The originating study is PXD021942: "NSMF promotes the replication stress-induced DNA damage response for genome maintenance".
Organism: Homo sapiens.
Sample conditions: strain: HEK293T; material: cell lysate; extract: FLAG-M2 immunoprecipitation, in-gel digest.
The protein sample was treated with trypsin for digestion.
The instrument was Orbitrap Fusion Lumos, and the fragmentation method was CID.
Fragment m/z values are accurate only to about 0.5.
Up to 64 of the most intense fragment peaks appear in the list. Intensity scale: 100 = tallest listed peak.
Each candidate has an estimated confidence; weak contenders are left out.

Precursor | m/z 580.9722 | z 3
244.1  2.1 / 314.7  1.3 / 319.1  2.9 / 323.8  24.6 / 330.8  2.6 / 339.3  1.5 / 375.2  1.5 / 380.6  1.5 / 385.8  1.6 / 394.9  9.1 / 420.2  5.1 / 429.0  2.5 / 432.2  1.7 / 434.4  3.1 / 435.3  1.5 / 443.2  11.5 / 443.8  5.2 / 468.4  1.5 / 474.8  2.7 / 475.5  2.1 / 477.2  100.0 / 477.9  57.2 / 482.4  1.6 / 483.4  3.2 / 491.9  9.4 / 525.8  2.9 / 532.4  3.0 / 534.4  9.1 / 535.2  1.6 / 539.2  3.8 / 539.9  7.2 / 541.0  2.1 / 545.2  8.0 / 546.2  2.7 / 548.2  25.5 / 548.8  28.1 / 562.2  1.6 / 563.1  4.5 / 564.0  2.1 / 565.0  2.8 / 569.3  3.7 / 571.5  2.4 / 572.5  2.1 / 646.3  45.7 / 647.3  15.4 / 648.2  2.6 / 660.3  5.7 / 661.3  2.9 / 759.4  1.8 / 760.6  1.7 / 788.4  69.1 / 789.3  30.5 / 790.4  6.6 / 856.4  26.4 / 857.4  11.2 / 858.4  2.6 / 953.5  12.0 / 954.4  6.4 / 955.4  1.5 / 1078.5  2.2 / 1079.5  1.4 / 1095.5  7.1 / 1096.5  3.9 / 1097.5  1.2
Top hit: RAFGLDQPPLPETSGR (confident)
Chemical formula: C76H121N23O24; Calculated monoisotopic mass: 1739.8955 Da; Bonds covered: 10 of 15; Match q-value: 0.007; Organism: Homo sapiens; Observed mass: 1739.895 Da; Specificity: one end was not made by the enzyme; Residues whose order the peaks leave open: R1-F3, P11-E12, S14-R16
Ion assignments: 319.1 [y3]; 420.2 [y4]; 646.3 [y6]; 323.8 [y6^2]; 759.4 [y7]; 856.4 [y8]; 953.5 [y9]; 477.2 [y9^2]; 375.2 [b3]; 432.2 [b4]; 545.2 [b5]; 660.3 [b6]; 330.8 [b6^2]; 788.4 [b7]; 394.9 [b7^2]; 443.2 [b8^2]; 491.9 [b9^2]; 1095.5 [b10]; 548.2 [b10^2]; 539.2 [b10-H2O^2]; 546.2 [b5+i]; 647.3 [y6+i]; 789.3 [b7+i]; 857.4 [y8+i]; 954.4 [y9+i]; 1096.5 [b10+i]